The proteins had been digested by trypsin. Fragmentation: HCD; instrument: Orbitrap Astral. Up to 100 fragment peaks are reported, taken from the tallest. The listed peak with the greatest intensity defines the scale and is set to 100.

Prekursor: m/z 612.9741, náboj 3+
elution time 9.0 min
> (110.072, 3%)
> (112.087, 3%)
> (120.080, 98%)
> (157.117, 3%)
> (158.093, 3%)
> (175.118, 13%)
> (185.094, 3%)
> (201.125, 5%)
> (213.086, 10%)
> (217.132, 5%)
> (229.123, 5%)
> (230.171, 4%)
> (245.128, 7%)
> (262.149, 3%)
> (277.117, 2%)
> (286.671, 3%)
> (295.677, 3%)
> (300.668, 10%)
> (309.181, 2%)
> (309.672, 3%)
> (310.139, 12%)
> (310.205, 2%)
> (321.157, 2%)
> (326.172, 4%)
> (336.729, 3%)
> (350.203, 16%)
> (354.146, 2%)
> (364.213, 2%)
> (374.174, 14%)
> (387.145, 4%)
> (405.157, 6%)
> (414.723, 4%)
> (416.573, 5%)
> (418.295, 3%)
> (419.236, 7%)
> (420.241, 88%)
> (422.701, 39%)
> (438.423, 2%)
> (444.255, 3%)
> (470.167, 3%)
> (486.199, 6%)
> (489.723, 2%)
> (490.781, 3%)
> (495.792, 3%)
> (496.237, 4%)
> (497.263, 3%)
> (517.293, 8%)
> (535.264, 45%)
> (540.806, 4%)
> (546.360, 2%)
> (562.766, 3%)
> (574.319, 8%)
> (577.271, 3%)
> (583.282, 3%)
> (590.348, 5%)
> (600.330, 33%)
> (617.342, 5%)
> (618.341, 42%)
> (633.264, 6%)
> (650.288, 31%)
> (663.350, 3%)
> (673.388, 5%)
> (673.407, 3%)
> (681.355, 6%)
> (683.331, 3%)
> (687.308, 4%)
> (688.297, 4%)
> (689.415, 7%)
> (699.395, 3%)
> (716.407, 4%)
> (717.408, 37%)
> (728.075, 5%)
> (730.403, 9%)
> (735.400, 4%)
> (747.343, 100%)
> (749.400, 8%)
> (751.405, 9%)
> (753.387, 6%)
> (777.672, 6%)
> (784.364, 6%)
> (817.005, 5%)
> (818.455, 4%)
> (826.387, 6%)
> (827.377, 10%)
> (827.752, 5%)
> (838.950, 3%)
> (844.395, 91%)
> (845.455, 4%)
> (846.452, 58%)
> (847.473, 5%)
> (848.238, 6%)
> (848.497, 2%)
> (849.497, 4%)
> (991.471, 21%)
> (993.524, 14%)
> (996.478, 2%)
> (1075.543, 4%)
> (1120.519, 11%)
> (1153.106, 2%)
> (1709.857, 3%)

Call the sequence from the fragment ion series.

The neutral mass of the precursor (m/z 612.9741, 3+) is 1835.900 Da.

From the C-terminus, the y series, with water plus one proton (19.018) as its origin:
y1 175.118: +156.100 = R
y2 262.149: +87.031 = S
y4 535.264: +273.115 = a mass that would fit C(+57.02) + L/I, or S + W
y5 650.288: +115.024 = D
y6 747.343: +97.055 = P
y7 844.395: +97.052 = P
y8 991.471: +147.076 = F
From the final y ion to the full peptide (MH+): 845.44 = unidentified residues

The b ions, taken from the N-terminus, build up from a proton (1.007):
b1 420.241: +419.234 = D with the terminal +304.21
b2 517.293: +97.052 = P
b3 618.341: +101.048 = T
b4 717.408: +99.067 = V
b5 846.452: +129.044 = E
b6 993.524: +147.072 = F

Result: [+304.2071]-DPTVEFPPD{273.115}SR, incomplete where a mass is shown.

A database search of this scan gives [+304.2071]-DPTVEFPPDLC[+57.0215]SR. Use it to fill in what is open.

273.115 Da is LC[+57.0215], whose residues add up to 273.115.
The whole peptide comes to 1835.905 Da, against 1835.900 measured.

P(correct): 0.99
Fragment ions:
mz,ion
747.343,y6
120.080,imm. F
844.395,y7
420.241,b1
846.452,b5
535.264,y4
618.341,b3
422.701,y7^2
717.408,b4
600.330,b3-H2O
650.288,y5
991.471,y8
993.524,b6
374.174,y6^2
175.118,y1
310.139,int PPD
827.377,y7-NH3
213.086,int PD
517.293,b2
245.128,int FP
689.415,a4
633.264,y5-NH3
405.157,y3-NH3
826.387,y7-H2O
486.199,int PDLC[+57.0215]
217.132,int FP-CO
590.348,a3
818.455,a5
496.237,y8^2
326.172,int PDL
112.087,imm. R-NH3
262.149,y2
158.093,y1-NH3
699.395,b4-H2O
277.117,int EF